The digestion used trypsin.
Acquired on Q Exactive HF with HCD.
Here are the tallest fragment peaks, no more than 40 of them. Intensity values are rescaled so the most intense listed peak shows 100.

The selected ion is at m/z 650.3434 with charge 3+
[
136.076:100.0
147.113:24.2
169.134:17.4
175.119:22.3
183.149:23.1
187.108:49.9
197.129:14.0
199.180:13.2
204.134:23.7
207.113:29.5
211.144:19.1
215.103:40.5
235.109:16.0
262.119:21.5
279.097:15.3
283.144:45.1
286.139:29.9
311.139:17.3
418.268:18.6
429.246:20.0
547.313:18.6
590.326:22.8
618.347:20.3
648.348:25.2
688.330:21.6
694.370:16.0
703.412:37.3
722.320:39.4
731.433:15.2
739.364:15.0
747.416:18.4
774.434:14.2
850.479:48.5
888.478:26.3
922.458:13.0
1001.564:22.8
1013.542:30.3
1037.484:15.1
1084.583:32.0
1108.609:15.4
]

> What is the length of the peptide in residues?
The peptide is 17 residues long.

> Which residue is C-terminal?
K = lysine.

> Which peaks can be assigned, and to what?
147.113 y1, 187.108 y2-NH3, 204.134 y2, 262.119 b2, 418.268 y4, 547.313 y5, 688.330 b6, 774.434 y7, 888.478 y8, 1001.564 y9

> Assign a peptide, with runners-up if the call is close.
FNESPIIM(ox)LNNLETLGK
Estimated confidence: probable

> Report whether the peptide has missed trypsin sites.
Count: 0.

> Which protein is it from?
Predicted Zn-dependent protease or its inactivated homolog (SAMN05192545_0851, A0ABY0U6G1, Maribacter dokdonensis), residues 396 to 412 (not unique: other genes encoding it, 1).

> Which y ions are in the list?
y1, y2, y4, y5, y7, y8 and y9.

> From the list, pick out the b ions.
b2 and b6.